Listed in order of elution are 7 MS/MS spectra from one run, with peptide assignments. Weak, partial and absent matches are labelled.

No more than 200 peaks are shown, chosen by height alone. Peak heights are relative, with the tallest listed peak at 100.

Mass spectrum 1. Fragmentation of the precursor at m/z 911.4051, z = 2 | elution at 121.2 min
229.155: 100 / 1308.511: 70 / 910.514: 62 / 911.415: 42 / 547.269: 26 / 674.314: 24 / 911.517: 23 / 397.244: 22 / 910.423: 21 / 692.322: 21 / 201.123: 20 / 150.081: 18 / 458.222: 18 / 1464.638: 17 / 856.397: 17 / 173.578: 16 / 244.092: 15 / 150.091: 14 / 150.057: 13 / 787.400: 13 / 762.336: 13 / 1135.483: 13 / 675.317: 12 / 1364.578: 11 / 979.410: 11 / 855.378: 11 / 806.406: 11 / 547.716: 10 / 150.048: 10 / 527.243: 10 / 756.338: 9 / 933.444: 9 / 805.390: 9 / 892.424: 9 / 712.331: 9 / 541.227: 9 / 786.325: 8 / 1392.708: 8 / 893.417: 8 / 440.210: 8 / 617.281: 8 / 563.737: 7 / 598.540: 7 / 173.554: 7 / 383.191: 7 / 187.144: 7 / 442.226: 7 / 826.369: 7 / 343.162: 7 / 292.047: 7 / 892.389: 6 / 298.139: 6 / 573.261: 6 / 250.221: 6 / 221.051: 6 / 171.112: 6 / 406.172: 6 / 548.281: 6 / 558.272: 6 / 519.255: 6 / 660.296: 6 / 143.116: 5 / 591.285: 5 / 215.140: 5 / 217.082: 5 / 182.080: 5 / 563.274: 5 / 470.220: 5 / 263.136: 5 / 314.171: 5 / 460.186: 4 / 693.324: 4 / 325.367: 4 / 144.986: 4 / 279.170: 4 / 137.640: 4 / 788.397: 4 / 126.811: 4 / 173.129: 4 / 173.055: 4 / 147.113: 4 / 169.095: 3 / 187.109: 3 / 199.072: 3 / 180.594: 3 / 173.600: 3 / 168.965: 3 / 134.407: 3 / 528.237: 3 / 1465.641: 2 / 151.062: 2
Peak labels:
y1 +K 147.11
y5 547.27
y8 +TED 892.39
y10 +DQ 1135.48
y13 +TDL 1464.64
b2 +DG 173.06
b3 +A 244.09
b5 +LT 458.22
b6 +D 573.26
b5-H2O 440.21
y13 M+1 1465.64
Likeliest peptide: DGALTDLDQTEDPDSTK at M+1
Estimated probability: 85%
Other possibilities: none in contention
Calculated mass: 1819.7959 Da | Cleavages seen: 9 of 16

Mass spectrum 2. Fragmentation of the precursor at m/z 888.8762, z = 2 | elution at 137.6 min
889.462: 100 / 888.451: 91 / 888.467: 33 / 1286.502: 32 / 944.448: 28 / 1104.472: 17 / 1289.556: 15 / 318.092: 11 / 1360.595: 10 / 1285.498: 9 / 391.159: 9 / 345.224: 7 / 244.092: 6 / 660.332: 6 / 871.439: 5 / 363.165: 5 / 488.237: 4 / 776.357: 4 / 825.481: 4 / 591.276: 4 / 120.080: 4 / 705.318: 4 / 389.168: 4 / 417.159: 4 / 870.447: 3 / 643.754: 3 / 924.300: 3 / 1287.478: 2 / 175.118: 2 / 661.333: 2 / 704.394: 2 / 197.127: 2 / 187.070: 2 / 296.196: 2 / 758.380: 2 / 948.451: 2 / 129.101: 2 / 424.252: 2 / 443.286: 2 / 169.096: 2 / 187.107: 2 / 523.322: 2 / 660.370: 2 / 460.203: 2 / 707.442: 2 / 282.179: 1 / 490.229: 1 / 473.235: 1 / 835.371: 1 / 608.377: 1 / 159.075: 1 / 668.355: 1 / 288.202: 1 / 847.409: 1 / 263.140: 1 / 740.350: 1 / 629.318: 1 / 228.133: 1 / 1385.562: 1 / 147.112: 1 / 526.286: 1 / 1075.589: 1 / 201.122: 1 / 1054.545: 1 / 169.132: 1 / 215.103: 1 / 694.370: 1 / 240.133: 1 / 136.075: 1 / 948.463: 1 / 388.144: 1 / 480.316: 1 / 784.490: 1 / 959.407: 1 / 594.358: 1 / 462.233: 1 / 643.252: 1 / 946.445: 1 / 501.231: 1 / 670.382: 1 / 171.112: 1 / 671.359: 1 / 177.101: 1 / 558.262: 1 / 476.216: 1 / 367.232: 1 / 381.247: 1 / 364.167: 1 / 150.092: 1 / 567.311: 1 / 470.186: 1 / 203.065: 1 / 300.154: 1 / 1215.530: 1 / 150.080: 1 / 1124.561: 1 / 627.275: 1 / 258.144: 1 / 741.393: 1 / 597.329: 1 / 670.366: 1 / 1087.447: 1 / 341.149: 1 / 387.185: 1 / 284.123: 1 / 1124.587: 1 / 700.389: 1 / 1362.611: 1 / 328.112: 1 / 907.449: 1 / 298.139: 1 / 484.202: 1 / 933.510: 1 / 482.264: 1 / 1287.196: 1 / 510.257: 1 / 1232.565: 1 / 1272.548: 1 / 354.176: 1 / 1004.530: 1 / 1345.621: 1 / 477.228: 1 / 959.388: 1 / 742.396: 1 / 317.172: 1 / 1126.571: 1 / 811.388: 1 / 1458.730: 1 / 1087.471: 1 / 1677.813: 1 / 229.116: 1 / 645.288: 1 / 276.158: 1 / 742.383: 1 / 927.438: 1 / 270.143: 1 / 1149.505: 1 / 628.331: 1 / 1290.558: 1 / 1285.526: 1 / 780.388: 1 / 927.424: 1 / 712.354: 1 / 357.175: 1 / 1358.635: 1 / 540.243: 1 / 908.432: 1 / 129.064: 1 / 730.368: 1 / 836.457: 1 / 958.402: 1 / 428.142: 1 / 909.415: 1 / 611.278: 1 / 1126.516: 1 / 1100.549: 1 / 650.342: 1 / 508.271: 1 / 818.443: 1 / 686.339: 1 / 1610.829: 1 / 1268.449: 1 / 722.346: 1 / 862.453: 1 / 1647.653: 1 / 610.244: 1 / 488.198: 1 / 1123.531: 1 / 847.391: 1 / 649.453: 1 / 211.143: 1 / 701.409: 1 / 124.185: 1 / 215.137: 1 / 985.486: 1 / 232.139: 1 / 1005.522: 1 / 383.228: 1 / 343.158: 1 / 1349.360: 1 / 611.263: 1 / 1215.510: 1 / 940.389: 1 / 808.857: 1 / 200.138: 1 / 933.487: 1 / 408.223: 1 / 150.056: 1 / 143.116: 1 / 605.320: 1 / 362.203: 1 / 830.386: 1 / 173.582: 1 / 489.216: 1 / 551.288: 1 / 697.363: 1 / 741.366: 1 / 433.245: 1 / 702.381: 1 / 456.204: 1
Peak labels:
y1 +K 147.11
y2 +E 276.16
y4 +WE 591.28
y5 +N 705.32
y6 +A 776.36
y7 +A 847.39
y8 +P 944.45
y9 +C[Carbamidomethyl] 1104.47
y11 +GQ 1289.56
y11^2 645.29
y12 +A 1360.60
b2 +SD 203.07
b3 +D 318.09
b4 +V 417.16
b5 +A 488.20
y1-H2O 129.10
y2-H2O 258.14
y3-H2O 387.19
y8-NH3 927.42
y9-NH3 1087.45
y10-NH3 1215.51
y11-NH3 1272.55
b5-H2O 470.19
a4 389.17
a5 460.20
internal-VAG 228.13
internal-PAA 240.13
internal-DVAG 343.16
internal-PAAN 354.18
y11 M+1 1290.56
Likeliest peptide: SDDVAGQC[Carbamidomethyl]PAANWEEK
Estimated probability: 99%
Other possibilities: none in contention
Calculated mass: 1775.7421 Da | Precursor mass error: -2.4 ppm | Cleavages seen: 12 of 15 | Protein: Glutamyl-tRNA(Gln) amidotransferase subunit A (gatA, A0A2X0VE19)

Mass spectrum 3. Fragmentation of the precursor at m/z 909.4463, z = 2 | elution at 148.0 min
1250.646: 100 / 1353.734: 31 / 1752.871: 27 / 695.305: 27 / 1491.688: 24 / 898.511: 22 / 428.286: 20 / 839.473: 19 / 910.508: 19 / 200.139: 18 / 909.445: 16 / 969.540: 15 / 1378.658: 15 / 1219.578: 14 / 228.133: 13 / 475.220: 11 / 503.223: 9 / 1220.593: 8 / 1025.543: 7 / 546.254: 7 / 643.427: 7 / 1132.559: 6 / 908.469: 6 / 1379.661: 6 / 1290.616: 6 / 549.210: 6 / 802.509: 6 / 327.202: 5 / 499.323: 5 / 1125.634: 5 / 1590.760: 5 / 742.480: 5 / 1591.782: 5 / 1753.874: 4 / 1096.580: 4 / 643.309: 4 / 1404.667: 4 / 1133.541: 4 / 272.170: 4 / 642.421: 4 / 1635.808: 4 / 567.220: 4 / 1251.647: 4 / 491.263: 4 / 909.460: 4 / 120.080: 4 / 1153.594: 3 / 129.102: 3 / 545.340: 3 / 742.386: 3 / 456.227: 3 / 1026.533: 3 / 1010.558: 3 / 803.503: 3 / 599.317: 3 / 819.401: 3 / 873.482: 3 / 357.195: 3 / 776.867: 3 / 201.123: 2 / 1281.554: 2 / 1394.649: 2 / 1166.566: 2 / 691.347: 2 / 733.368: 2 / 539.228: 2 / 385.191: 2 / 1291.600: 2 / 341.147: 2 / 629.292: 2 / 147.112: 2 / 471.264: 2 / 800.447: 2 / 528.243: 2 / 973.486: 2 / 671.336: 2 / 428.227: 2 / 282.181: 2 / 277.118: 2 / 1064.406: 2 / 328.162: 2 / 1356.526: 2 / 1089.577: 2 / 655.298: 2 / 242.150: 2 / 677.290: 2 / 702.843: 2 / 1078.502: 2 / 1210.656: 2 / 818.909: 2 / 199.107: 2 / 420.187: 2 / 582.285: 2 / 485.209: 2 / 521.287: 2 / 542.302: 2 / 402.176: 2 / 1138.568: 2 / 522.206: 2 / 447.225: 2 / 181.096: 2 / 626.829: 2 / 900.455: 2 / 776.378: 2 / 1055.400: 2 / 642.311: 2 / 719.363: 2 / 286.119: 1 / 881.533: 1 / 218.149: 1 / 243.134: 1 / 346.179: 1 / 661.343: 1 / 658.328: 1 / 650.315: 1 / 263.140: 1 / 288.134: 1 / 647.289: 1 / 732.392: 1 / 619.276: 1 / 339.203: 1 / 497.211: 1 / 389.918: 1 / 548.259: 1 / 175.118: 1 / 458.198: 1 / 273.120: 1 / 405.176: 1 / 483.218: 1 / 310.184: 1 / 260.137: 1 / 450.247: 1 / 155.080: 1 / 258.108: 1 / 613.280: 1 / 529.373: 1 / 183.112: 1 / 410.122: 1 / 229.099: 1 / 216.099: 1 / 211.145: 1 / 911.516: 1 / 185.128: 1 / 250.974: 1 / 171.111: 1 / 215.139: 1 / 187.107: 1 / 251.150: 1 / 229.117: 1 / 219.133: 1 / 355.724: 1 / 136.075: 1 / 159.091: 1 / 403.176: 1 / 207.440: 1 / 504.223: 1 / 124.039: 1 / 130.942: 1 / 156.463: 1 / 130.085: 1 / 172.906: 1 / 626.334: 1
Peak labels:
y1 +R 175.12
y2 +P 272.17
y4 +AQ 471.26
y8 839.47
y10 +DA 1025.54
y11 +A 1096.58
y12 +G 1153.59
y13 +P 1250.65
b3 +SGA 216.10
b5 +FG 420.19
b6 +M[Oxidation] 567.22
b5-H2O 402.18
b6-CH4SO 503.22
b6-H2O 549.21
a6 539.23
internal-GLA 242.15
internal-ADA 258.11
internal-PGAD 341.15
imm(F) 120.08
b5-H2O M+1 403.18
b6-CH4SO M+1 504.22
y13 M+1 1251.65
Likeliest peptide: SGAFGM[Oxidation]PGADAPTGLAQPR at M+1
Estimated probability: 90%
Other possibilities: none in contention
Calculated mass: 1815.8574 Da | Cleavages seen: 10 of 18

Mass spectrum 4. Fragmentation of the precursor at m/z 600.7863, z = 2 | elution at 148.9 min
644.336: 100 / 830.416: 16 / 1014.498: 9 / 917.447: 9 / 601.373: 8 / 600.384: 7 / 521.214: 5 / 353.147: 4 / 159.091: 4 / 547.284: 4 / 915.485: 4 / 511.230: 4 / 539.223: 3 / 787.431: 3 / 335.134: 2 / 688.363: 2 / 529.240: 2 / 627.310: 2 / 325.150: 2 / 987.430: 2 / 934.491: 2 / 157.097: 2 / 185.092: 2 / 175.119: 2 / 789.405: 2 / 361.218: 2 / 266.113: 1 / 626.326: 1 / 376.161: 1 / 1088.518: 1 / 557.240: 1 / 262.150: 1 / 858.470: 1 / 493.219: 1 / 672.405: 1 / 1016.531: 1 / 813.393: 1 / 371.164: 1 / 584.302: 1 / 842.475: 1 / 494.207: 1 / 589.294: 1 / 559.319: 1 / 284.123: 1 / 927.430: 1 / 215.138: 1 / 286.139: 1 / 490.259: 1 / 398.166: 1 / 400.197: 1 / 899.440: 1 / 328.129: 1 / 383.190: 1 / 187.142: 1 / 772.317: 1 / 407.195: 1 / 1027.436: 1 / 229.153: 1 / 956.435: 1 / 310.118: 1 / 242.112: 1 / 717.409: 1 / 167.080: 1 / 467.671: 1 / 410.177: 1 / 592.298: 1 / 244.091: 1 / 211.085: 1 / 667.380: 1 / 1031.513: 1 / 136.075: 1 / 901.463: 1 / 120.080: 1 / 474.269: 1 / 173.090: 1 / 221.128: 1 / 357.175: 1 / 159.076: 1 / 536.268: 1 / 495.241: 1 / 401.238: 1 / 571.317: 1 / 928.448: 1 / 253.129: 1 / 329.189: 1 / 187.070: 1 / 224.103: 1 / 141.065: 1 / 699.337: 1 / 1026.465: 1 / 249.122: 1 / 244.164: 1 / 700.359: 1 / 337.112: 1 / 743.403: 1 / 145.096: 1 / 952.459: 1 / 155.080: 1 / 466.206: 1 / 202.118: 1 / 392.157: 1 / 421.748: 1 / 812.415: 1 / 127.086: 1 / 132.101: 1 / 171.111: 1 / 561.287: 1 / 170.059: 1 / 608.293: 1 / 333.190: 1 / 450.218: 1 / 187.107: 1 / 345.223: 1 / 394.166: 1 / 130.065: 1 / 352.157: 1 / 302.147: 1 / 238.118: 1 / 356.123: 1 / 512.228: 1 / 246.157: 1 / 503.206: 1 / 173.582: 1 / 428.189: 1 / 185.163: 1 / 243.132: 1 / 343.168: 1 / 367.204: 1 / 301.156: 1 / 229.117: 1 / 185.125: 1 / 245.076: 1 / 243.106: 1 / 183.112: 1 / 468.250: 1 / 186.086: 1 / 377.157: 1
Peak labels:
y1 +R 175.12
y2 +S 262.15
y3 +V 361.22
y4 +E 490.26
y5 +G 547.28
y6 +P 644.34
y7 +W 830.42
y8 +S 917.45
y9 +P 1014.50
y10^2 +G 536.27
b2 +EG 187.07
b3 +P 284.12
b5 +SW 557.24
y6-H2O 626.33
y6-NH3 627.31
y7-NH3 813.39
y7-NH3^2 407.20
y8-H2O 899.44
y8-H2O^2 450.22
b3-H2O 266.11
b4-H2O 353.15
b5-H2O 539.22
a2 159.08
a5 529.24
internal-GP-CO 127.09
internal-GP 155.08
internal-PS-CO 157.10
internal-PS-H2O 167.08
internal-PS 185.09
internal-VS 187.11
internal-GPS-H2O 224.10
internal-EV 229.12
internal-GPS 242.11
internal-GEV 286.14
internal-PGEV 383.19
imm(W) 159.09
Likeliest peptide: EGPSWPGEVSR
Estimated probability: 99%
Other possibilities: none in contention
Calculated mass: 1199.5571 Da | Precursor mass error: +0.8 ppm | Cleavages seen: 10 of 10

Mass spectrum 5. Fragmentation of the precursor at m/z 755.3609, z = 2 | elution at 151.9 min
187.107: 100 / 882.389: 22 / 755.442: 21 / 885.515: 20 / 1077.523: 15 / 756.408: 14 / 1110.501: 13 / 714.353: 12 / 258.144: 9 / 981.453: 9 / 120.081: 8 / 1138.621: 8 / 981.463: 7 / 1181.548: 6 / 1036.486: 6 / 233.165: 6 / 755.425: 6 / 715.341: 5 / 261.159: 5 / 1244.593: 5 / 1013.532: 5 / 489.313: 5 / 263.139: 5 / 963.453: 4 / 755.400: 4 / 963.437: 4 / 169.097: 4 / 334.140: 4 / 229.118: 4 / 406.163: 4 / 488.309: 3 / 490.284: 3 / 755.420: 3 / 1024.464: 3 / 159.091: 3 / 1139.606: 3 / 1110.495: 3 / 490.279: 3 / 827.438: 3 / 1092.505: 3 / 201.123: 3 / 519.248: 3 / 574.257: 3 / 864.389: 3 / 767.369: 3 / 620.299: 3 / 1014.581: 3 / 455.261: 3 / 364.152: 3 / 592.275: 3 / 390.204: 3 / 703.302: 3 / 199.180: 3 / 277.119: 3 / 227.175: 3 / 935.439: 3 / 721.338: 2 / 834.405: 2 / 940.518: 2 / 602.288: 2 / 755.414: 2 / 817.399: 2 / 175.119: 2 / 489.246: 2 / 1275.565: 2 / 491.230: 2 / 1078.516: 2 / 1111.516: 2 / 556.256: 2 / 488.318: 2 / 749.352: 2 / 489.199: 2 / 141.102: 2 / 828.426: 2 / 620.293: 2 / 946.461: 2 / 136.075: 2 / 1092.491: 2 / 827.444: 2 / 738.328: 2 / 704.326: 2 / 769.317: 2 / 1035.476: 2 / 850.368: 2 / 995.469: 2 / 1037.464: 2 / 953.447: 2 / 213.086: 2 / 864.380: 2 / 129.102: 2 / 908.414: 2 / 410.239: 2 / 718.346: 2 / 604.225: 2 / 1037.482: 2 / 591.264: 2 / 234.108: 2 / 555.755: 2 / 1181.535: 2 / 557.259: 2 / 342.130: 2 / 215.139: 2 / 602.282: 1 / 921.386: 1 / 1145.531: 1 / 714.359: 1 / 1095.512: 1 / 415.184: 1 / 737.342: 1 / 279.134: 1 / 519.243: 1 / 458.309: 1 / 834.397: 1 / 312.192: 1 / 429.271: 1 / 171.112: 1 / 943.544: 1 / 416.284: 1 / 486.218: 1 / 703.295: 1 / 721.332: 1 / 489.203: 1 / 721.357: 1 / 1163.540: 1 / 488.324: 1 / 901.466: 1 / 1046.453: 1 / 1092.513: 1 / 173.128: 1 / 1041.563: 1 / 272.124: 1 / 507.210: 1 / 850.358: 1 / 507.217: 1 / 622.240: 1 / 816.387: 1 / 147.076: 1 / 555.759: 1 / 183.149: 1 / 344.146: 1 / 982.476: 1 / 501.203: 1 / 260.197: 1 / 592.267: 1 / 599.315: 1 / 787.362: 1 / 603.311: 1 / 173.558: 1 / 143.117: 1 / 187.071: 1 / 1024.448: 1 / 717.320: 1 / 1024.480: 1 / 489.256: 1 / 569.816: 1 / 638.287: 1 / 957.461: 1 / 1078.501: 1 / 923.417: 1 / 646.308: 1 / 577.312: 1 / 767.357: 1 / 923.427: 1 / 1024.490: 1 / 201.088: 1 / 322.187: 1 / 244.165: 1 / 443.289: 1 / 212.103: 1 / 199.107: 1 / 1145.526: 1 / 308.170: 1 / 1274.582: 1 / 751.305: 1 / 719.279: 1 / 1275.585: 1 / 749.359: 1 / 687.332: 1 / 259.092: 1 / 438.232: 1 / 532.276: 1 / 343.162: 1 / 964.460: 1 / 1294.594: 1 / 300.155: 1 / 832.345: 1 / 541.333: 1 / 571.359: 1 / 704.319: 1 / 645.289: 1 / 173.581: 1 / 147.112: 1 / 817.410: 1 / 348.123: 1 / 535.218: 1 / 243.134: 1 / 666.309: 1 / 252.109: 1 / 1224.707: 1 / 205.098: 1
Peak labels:
y2 +PA 187.11
y3 +A 258.14
b2 +LF 261.16
b3 +E 390.20
b4 +E 519.25
b5 +T 620.29
b6 +F 767.37
b7 +D 882.39
b8 +V 981.45
b9 +E 1110.50
b10 +A 1181.54
y2-H2O 169.10
b5-H2O 602.28
b6-H2O 749.35
b7-H2O 864.38
b8-H2O 963.45
b9-H2O 1092.49
b10-H2O 1163.54
a2 233.17
internal-EA 201.09
internal-VE-CO 201.12
internal-VE 229.12
internal-EE 259.09
internal-EAA 272.12
internal-FE 277.12
internal-VEA 300.16
internal-EAAA 343.16
internal-DVE 344.15
internal-TFD 364.15
internal-FEE 406.16
internal-DVEA 415.18
internal-FEET 507.21
imm(F) 120.08
b8-H2O M+1 964.46
Likeliest peptide: LFEETFDVEAAAPA
Estimated probability: 99%
Other possibilities: none in contention
Calculated mass: 1508.7035 Da | Precursor mass error: +2.5 ppm | Cleavages seen: 11 of 13 | Protein: Large ribosomal subunit protein bL12 (rplL, A0A0V8S033)

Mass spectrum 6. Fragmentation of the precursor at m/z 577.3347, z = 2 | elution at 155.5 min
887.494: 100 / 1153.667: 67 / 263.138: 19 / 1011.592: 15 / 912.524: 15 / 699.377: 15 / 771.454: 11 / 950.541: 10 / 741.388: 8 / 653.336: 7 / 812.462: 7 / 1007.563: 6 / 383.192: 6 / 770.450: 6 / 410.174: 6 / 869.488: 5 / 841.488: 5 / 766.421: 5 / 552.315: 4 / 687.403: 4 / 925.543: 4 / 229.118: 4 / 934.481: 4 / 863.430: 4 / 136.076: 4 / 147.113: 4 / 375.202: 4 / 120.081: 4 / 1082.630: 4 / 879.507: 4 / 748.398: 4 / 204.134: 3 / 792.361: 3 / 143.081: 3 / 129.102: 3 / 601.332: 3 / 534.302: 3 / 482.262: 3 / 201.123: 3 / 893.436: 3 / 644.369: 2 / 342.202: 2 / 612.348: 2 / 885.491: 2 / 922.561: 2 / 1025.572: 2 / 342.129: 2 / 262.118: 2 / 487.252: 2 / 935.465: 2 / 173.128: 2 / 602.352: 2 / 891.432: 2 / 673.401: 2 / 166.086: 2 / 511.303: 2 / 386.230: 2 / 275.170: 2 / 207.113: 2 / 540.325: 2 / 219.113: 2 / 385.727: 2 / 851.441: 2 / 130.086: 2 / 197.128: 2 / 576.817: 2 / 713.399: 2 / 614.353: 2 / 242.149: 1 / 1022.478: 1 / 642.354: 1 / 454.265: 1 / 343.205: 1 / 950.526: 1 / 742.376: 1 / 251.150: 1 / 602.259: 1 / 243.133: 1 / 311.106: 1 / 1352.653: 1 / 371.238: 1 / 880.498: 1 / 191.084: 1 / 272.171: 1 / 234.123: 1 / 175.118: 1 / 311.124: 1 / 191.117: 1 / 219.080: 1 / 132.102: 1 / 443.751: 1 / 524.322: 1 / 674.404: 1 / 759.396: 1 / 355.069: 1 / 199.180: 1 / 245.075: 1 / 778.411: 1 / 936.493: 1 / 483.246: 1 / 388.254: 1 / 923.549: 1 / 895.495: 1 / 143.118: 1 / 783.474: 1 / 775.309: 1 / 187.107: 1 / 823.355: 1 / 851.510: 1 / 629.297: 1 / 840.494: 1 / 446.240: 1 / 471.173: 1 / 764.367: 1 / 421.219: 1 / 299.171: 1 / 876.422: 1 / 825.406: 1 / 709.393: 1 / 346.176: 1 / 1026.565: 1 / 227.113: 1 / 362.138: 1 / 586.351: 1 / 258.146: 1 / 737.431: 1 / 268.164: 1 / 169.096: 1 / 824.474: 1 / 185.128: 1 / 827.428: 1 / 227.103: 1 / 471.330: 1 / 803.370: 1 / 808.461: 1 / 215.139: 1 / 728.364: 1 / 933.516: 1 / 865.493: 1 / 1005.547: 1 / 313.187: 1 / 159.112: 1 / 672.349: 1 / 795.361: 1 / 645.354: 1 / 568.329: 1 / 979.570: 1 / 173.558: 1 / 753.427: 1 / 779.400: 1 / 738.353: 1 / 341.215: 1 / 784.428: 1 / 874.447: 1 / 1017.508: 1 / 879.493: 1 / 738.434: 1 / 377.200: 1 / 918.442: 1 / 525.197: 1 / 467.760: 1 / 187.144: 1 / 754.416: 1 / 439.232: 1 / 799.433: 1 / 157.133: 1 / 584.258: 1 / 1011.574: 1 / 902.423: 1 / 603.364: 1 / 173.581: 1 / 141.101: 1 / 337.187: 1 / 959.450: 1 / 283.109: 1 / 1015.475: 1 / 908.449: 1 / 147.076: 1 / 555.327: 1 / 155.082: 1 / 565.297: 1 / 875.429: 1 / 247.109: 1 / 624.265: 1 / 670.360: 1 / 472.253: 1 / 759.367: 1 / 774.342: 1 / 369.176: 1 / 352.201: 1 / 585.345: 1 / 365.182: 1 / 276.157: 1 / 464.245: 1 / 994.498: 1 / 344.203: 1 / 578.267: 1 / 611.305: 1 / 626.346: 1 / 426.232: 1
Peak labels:
y1 +K 147.11
y2 +G 204.13
y3 +A 275.17
y4 +L 388.25
y6 +PE 614.35
y7 +R 770.45
y7^2 385.73
y8 +A 841.49
y9 +A 912.52
y10 +V 1011.59
y11 +A 1082.63
b2 +AA 143.08
b3 +V 242.15
b4 +A 313.19
b6 +AR 540.33
b8 +PE 766.42
b9 +L 879.51
b10 +A 950.54
b11 +G 1007.56
y1-H2O 129.10
y1-NH3 130.09
y2-NH3 187.11
y3-NH3 258.15
y7-NH3 753.43
y9-NH3 895.50
b8-NH3^2 375.20
b10-NH3 933.52
a9 851.51
a11 979.57
prec-H2O^2 568.33
prec 1153.67
Likeliest peptide: AAVAARPELAGK
Estimated probability: 90%
Other possibilities: none in contention
Calculated mass: 1152.6615 Da | Precursor mass error: -5.8 ppm | Cleavages seen: 10 of 11

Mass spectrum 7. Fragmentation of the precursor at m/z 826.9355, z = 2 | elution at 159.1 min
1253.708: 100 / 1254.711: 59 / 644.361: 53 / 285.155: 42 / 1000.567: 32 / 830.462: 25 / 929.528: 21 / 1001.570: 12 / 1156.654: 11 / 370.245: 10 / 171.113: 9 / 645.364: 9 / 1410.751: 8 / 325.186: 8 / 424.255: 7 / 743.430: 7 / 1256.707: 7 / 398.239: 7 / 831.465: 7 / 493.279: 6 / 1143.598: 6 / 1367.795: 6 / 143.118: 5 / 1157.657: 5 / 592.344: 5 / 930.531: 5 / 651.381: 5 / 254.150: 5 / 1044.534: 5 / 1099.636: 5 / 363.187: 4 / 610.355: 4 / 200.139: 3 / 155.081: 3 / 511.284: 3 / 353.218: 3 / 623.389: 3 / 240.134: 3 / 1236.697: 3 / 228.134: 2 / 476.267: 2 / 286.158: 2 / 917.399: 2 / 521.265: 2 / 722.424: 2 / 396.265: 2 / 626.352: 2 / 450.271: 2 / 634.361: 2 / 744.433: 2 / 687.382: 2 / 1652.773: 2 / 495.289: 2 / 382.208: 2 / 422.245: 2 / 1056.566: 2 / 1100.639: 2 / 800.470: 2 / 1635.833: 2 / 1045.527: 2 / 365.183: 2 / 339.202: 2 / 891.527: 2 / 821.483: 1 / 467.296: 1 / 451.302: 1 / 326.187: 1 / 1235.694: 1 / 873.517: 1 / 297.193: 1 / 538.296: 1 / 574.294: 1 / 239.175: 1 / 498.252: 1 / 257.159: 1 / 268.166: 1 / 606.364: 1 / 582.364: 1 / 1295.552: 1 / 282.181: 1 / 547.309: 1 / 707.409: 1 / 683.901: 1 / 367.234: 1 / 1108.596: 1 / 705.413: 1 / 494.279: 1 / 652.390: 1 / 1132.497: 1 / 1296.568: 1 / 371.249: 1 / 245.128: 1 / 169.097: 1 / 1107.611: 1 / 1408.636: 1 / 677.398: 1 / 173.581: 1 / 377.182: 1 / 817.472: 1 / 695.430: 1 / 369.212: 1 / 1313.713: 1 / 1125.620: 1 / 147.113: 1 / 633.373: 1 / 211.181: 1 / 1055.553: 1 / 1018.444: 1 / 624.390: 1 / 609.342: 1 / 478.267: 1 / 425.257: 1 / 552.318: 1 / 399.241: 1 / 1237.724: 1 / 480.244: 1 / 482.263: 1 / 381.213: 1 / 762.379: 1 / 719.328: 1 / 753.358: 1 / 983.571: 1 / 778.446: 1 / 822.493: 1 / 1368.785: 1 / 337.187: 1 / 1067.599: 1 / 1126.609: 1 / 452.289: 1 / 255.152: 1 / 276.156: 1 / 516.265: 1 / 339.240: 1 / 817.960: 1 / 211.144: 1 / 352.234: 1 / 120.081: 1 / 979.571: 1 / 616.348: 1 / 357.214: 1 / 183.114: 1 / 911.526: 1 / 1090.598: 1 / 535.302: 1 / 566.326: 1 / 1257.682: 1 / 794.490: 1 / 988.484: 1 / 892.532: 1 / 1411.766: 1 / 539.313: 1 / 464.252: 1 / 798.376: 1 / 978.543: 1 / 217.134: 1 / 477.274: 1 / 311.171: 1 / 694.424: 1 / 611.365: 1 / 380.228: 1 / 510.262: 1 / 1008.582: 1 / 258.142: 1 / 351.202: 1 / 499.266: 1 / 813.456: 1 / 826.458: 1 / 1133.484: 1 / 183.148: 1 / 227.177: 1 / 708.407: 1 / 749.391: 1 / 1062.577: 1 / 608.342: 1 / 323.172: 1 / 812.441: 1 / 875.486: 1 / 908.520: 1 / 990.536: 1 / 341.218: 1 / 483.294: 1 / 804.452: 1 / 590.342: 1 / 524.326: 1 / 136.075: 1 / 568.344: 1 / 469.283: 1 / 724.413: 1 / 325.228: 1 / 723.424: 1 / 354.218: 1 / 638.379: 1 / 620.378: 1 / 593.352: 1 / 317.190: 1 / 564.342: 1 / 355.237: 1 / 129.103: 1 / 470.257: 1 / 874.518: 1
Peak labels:
y3 +AAR 317.19
y6 +AAD 574.29
y7 +I 687.38
y8 +I 800.47
y10 +DE 1044.53
y11 +V 1143.60
y12 +L 1256.71
y13 +G 1313.71
y14 +P 1410.75
b6 510.26
b7 +V 609.34
y14 M+1 1411.77
Likeliest peptide: GANPGLVDEIIAADAAR
Estimated probability: 70%
Other possibilities: none in contention

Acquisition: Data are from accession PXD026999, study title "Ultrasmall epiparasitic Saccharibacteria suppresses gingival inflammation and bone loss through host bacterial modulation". This one is from Schaalia odontolytica. The study asks how association with the ultrasmall epibiont Saccharibacteria (TM7) changes its host bacterium Schaalia odontolytica XH001 and its ability to induce periodontal inflammation. Cell wall proteomes of XH001 cultures with and without the TM7 epibiont (5 biological replicates each) were compared by nanoLC-MS/MS. Experimental condition: material: cell wall; medium: brain heart infusion (BHI) broth; time: 24 h growth; extract: mutanolysin-released cell wall proteins. Proteins were subjected to digestion with trypsin. The mass spectrometer used for acquisition was Orbitrap Fusion.